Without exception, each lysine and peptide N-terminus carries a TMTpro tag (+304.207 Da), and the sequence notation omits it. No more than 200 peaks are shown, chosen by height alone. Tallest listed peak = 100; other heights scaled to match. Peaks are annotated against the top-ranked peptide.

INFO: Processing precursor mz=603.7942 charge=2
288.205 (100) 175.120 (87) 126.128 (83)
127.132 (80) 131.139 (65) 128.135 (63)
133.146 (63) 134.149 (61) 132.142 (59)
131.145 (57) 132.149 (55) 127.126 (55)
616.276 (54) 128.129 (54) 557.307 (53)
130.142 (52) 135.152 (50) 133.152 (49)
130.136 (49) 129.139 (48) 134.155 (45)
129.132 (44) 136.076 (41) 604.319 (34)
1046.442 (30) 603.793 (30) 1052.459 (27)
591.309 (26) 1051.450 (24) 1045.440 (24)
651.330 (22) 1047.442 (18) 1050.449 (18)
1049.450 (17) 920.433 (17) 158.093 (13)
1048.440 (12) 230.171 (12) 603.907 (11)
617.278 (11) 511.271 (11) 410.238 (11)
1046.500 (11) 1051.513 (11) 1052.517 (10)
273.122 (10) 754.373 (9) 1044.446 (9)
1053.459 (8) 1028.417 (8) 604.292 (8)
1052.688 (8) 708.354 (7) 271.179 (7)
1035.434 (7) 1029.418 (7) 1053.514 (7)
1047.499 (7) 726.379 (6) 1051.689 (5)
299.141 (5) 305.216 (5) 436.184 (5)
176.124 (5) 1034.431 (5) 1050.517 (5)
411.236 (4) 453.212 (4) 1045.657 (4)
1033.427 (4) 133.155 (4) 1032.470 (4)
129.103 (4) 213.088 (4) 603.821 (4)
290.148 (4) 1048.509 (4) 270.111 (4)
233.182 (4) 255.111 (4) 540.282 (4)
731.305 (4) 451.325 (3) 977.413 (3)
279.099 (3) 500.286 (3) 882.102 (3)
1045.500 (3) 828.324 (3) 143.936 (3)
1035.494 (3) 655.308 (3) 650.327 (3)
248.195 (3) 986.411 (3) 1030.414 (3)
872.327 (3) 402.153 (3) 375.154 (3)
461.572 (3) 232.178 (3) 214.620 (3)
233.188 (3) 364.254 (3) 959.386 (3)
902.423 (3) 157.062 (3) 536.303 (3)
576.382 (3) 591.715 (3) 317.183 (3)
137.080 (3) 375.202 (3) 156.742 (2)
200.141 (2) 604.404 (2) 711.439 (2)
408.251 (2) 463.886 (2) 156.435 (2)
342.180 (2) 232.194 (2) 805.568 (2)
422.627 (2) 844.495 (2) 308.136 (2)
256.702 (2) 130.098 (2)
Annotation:
  175.12 y1
  126.13 tag reporter
  127.13 tag reporter
  131.14 tag reporter
  128.14 tag reporter
  133.15 tag reporter
  134.15 tag reporter
  132.14 tag reporter
  131.15 tag reporter
  132.15 tag reporter
  127.13 tag reporter
  616.28 y4
  128.13 tag reporter
  130.14 tag reporter
  135.15 tag reporter
  133.15 tag reporter
  130.14 tag reporter
  129.14 tag reporter
  134.16 tag reporter
  129.13 tag reporter
  136.08 imm Y
  603.79 p^2
  591.31 b3
  158.09 y1-17
  617.28 y4 M+1
  273.12 y2-17
  754.37 b4
  604.29 p^2 M+1
  726.38 a4
  305.22 tag ion
  436.18 y3-17
  176.12 y1 M+1
  453.21 y3
  133.16 tag reporter
  1032.47 b6
  290.15 y2
  731.31 y5
  828.32 y6-17
  137.08 imm Y M+1
Candidate: GNDYYDR, probability 0.95
Modifications: only the fixed ones | Calculated mass: 1205.5638 Da | Error: +8.4 ppm | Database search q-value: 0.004 | Protein: Solute carrier family 12 member 4 (Slc12a4, Q9JIS8) | Location: 58-64 | Precursor neutral mass: 1205.574 Da
Another precursor seems to contribute: SSGDGPDLR, charge 2, m/z 604.32; its peaks: y2 288.21, y4 500.29, b3 536.30, y5 557.31, b4 651.33, b5 708.35, b7 920.43

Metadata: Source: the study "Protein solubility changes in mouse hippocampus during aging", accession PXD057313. Sampled organism(s): Mus musculus. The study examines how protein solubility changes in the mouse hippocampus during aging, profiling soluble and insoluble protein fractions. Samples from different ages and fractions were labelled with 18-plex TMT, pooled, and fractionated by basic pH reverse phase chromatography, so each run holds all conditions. The sample: run type: fraction series; material: hippocampus; fraction: 20. The proteins had been digested by trypsin. Measured on Orbitrap Exploris 480 (HCD).